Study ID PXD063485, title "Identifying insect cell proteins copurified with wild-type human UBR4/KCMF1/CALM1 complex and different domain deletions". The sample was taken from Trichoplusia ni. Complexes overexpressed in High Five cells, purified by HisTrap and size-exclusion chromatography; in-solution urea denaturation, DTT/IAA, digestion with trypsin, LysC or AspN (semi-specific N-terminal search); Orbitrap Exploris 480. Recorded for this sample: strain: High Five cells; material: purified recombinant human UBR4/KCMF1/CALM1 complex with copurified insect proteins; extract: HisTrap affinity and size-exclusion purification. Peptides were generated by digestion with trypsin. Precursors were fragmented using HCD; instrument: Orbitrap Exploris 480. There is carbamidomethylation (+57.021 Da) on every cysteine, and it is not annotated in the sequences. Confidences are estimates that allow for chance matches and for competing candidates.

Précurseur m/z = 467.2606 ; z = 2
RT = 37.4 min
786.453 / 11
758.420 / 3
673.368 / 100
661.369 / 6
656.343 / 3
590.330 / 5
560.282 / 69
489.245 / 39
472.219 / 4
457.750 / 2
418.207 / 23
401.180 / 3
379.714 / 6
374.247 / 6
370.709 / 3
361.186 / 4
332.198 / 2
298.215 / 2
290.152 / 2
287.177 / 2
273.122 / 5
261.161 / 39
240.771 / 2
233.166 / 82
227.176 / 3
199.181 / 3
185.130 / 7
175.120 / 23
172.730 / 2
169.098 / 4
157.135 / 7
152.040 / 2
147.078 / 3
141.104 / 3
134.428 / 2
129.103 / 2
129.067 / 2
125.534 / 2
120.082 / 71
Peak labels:
immonium F 120.082
internal AG 129.067
internal LA-CO 157.135
y1 175.120
internal LA 185.130
internal LL-CO 199.181
internal LL 227.176
a2 233.166
b2 261.161
y2-NH3 273.122
internal LLA 298.215
y3 361.186
b3 374.247
y4-NH3 401.180
y4 418.207
y5-NH3 472.219
y5 489.245
y6 560.282
y7-NH3 656.343
y7 673.368
y8 786.453
Proposed peptide: FLLAAGADR (confident)
PTMs: none
Chemical formula: C42H68N12O12
Calculated mass: 932.5080 Da
Precursor error: -1.4 ppm
Explained intensity: 90%
Protein's organism: Trichoplusia ni
Observed mass: 932.507 Da